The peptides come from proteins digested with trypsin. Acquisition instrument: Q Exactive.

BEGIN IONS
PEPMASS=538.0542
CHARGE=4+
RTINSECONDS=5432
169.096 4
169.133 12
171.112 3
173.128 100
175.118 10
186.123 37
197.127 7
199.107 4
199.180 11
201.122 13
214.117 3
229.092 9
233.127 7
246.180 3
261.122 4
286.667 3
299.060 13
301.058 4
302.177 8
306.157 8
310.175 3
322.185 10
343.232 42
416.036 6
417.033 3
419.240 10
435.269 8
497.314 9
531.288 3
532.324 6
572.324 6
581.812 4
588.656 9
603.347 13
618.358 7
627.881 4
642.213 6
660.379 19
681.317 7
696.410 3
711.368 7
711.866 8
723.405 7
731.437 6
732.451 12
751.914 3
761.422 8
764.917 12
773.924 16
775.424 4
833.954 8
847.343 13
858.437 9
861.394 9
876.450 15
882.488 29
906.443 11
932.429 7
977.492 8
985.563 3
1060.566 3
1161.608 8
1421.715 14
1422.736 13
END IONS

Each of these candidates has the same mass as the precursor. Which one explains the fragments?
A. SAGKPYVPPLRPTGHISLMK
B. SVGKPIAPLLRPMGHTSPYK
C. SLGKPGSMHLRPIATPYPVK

Answer: C (SLGKPGSMHLRPIATPYPVK). How many b and y ions match? 0 for A, 1 for B and 14 for C.

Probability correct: 99%
Assignments: 173.128 is a(2) | 343.232 is y(3) | 186.123 is internal GK | 882.488 is y(16)^2 | 773.924 is b(15)^2 | 603.347 is y(5) | 201.122 is b(2) | 169.133 is internal PV-28 | 764.917 is b(15)-18^2 | 588.656 is y(16)^3 | 302.177 is y(5)^2 | 833.954 is y(15)^2 | 723.405 is b(14)^2 | 233.127 is internal PY-28 | 197.127 is internal PV | 261.122 is internal PY | 199.107 is internal TP | 775.424 is y(7) | 627.881 is y(11)^2 | 246.180 is y(2) | 696.410 is y(12)^2 | 171.112 is internal LG | 985.563 is y(9)